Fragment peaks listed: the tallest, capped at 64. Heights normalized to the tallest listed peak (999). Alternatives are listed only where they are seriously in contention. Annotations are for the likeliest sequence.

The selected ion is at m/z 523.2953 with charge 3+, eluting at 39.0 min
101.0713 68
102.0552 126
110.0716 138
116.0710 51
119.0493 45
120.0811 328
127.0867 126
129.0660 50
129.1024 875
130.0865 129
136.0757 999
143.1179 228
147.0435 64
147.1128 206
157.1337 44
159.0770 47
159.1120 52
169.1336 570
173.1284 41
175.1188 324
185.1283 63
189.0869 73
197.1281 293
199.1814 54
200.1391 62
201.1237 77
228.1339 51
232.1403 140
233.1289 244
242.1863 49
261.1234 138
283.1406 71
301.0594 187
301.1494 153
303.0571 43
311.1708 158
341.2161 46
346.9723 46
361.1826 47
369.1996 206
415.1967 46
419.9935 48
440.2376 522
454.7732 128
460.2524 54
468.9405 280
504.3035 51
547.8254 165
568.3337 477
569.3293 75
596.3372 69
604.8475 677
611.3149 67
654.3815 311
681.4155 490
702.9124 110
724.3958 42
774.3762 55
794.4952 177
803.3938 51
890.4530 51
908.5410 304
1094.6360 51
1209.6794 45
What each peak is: {"110.0716": "H immonium", "136.0757": "Y immonium", "169.1336": "internal PV-CO", "175.1188": "y1", "197.1281": "internal PV", "200.1391": "internal KA", "228.1339": "internal NI", "232.1403": "y2", "233.1289": "a2", "242.1863": "internal LK", "261.1234": "b2", "283.1406": "internal VNS-H2O", "301.1494": "internal VNS", "311.1708": "internal PVN", "341.2161": "y6^2", "369.1996": "y3", "415.1967": "internal NSVN", "440.2376": "y4", "454.7732": "y8^2", "468.9405": "y13^3", "504.3035": "y9^2", "547.8254": "y10^2", "568.3337": "y5", "596.3372": "y11-NH3^2", "604.8475": "y11^2", "611.3149": "internal PVNSVN", "654.3815": "y12^2", "681.4155": "y6", "702.9124": "y13^2", "774.3762": "b7", "794.4952": "y7", "908.5410": "y8", "1094.6360": "y10"}
Match: YPVNSVNILKAHGR [high]
Mods: none | Calculated mass: 1566.8631 Da | Precursor error: +0.6 ppm | Explained intensity: 69% | Backbone bonds with an ion: 13 of 13 | Species: Homo sapiens

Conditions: Species: Homo sapiens. Recorded for this sample: material: peripheral blood mononuclear cells; treatment: inflammatory stimulation plus dexamethasone; extract: cytoplasmic proteins. Peptides were produced with trypsin as the protease. Ion dissociation was performed by HCD.